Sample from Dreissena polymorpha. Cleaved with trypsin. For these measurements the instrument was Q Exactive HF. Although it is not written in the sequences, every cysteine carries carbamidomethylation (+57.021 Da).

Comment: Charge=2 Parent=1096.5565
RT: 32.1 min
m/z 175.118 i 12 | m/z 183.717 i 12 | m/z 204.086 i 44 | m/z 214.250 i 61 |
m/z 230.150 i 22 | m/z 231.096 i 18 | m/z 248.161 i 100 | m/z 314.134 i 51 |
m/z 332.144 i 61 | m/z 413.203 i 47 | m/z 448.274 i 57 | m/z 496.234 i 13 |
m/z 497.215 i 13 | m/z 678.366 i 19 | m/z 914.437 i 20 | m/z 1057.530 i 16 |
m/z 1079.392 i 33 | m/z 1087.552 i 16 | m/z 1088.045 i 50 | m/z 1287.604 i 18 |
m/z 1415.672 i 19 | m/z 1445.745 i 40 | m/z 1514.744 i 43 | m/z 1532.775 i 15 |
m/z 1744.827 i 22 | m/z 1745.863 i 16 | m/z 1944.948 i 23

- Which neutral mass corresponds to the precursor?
  Evaluating 2 × (m/z − 1.00728) gives 2191.098 Da.

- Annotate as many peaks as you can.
  248.161 y2, 448.274 y4, 678.366 y6, 1445.745 y13, 1532.775 y14, 231.096 b2, 332.144 b3, 1057.530 b10, 1287.604 b12, 1415.672 b13, 1514.744 b14, 1744.827 b16, 1944.948 b18, 230.150 y2-H2O, 314.134 b3-H2O, 413.203 b4-H2O, 914.437 b17-H2O²⁺, 1087.552 precursor-H2O²⁺, 1088.045 precursor-NH3²⁺

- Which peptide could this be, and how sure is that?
  TETVTQSPGRTEQVTETVTK
ID confidence: 0.99

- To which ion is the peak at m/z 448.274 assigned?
  m/z 448.274 is identified as y4, representing the last 4 residues (TVTK), charge 1+.